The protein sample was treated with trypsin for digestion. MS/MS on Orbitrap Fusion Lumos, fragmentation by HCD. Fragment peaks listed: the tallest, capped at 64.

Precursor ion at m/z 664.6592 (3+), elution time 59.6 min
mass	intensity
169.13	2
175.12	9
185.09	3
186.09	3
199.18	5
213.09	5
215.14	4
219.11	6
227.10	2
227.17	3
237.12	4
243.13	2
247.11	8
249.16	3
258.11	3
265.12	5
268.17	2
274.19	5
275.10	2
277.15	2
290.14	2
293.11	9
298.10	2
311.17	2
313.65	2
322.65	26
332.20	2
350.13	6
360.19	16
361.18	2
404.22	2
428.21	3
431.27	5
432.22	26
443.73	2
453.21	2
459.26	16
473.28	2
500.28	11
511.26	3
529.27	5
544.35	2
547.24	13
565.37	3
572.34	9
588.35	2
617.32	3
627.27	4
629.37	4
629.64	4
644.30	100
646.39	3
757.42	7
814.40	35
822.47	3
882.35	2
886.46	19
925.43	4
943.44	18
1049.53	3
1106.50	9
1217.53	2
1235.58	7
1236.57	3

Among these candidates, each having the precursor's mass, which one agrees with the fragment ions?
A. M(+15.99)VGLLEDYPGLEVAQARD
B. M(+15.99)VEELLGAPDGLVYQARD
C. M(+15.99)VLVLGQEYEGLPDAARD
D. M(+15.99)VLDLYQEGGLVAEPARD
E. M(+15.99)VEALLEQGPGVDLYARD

M(+15.99)VLVLGQEYEGLPDAARD, labeled C. Looking at matched b and y ions, we get 3 for A, 3 for B, 18 for C, 5 for D and 3 for E.

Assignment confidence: firm
Fragment annotation:
int(PD-CO): 185.09
int(GQ): 186.09
int(PD): 213.09
a_2: 219.11
b_2: 247.11
int(QE): 258.11
int(EY-CO): 265.12
int(GLP): 268.17
int(EY-H2O): 275.10
y_2: 290.14
int(EY): 293.11
y_6-H2O^2: 313.65
y_6^2: 322.65
a_3: 332.20
int(YEG): 350.13
b_3: 360.19
y_3: 361.18
int(LGQE): 428.21
a_4: 431.27
y_4: 432.22
b_4: 459.26
int(PDAAR): 511.26
a_5: 544.35
y_5: 547.24
b_6-CH4SO: 565.37
b_5: 572.34
y_6-NH3: 627.27
b_6: 629.37
y_6: 644.30
b_7: 757.42
y_8: 814.40
b_8-CH4SO: 822.47
b_8: 886.46
y_9-H2O: 925.43
y_9: 943.44
b_9: 1049.53
y_10: 1106.50
y_11-H2O: 1217.53
b_11: 1235.58